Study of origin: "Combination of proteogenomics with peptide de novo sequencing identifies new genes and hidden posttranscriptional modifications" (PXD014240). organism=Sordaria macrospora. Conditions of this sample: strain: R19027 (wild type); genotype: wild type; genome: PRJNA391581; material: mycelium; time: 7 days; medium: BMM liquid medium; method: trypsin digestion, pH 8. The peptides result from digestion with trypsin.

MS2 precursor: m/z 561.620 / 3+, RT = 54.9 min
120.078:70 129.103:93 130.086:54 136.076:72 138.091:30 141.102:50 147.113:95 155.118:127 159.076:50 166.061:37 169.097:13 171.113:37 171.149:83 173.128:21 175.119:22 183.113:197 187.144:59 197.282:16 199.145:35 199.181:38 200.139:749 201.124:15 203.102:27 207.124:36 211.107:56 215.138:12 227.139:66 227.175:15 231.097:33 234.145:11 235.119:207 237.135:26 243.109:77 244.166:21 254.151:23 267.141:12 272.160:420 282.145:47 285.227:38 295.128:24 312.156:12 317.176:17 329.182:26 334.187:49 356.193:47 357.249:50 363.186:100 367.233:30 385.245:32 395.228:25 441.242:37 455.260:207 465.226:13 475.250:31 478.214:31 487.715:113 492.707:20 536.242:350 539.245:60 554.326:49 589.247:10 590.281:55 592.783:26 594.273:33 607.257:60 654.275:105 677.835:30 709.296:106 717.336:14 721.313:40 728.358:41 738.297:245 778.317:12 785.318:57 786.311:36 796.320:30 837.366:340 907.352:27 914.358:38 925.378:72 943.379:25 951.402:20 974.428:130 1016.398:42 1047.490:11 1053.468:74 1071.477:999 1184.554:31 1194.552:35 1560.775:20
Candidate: NLTGLIPHVMEDSEK
Certainty: confident
PTMs: none
Formula: C72H119N19O25S
Theoretical neutral mass: 1681.8345 Da
Share of listed intensity explained: 68%
Cleavages seen: 11 of 14
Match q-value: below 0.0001
From protein: Malic enzyme (SMACR_02528, A0A8S8ZTS4)
Residues: 332-346
Taxon: Sordaria macrospora
Order not shown by the fragments: N1-L2, G4-L5, S13-E14
Peak labels: y1 = 147.113, y3 = 363.186, y4 = 478.214, y5 = 607.257, y6 = 738.297, y7 = 837.366, y8 = 974.428, y8²⁺ = 487.715, y9 = 1071.477, y9²⁺ = 536.242, y10 = 1184.554, y10²⁺ = 592.783, y12²⁺ = 677.835, y13²⁺ = 728.358, b3 = 329.182, y1-H2O = 129.103, y1-NH3 = 130.086, y4-NH3²⁺ = 231.097, y5-H2O = 589.247, y5-H2O²⁺ = 295.128, y9-H2O = 1053.468, b2-NH3 = 211.107, b3-NH3 = 312.156, a2 = 200.139, int(TG) = 159.076, int(GL) = 171.113, int(LT-CO) = 187.144, int(LI-CO) = 199.181, int(PH-CO) = 207.124, int(LT) = 215.138, int(LI) = 227.175, int(PH) = 235.119, int(HV) = 237.135, int(LTG-H2O) = 254.151, int(LTG) = 272.160, int(PHV) = 334.187, int(LTGL) = 385.245, int(PHVM) = 465.226, int(PHVME) = 594.273, int(PHVMED) = 709.296
Probable co-eluting peptide: VVNQLLTEMDGM(ox)TSK, charge 3, m/z 561.28; its peaks: b2 = 199.145, y2 = 234.145, b4 = 441.242, y5 = 539.245, b5 = 554.326, y6 = 654.275, y7 = 785.318, y8 = 914.358